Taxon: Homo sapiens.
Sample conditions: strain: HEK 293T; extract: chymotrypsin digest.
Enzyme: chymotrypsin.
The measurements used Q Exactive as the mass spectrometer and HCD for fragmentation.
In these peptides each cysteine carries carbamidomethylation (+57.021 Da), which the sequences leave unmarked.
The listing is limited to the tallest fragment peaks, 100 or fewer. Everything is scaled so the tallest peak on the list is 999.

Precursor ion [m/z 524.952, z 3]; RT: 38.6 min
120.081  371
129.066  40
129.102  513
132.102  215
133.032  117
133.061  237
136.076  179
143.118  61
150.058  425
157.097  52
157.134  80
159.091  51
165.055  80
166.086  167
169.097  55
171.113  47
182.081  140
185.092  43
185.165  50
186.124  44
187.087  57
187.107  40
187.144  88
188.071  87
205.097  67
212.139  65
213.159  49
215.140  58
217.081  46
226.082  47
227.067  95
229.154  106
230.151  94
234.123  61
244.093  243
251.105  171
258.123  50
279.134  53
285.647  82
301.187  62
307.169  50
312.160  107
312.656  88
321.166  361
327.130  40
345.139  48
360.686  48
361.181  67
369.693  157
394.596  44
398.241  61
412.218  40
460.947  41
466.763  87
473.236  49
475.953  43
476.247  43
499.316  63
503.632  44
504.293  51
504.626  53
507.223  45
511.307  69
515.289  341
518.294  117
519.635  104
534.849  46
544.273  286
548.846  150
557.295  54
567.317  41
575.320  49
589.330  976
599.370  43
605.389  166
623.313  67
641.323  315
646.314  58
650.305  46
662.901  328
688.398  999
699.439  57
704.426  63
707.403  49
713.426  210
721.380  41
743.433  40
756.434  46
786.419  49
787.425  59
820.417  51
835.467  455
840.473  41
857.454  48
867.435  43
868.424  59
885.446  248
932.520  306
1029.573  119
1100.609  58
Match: DQTKAPPFVARETL, confident
Formula: C70H113N19O22
Monoisotopic mass: 1571.8308 Da
Intensity explained: 56%
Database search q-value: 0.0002
Source protein: Polymerase delta-interacting protein 2 (POLDIP2, Q9Y2S7)
Position in protein: 204-217
Order taken from the database: D1-Q2, R11-T13
Peaks accounted for:
y1	132.102
y4	518.294
y5	589.330
y6	688.398
y7	835.467
y8	932.520
y8(2+)	466.763
y9	1029.573
y9(2+)	515.289
y10	1100.609
b2	244.093
b3	345.139
b4	473.236
b5	544.273
b6	641.323
b6(2+)	321.166
b7(2+)	369.693
b8	885.446
b13(2+)	721.380
y2-18	215.140
b2-18	226.082
b2-17	227.067
b3-18	327.130
b6-18	623.313
b6-18(2+)	312.160
b6-17(2+)	312.656
b7-18(2+)	360.686
b7-17(2+)	361.181
b8-18	867.435
b8-17	868.424
a8	857.454
internal VA-28	143.118
internal AP	169.097
internal VA	171.113
internal TK-18	212.139
internal TK	230.151
internal TKA	301.187
internal TKAP	398.241
immonium F	120.081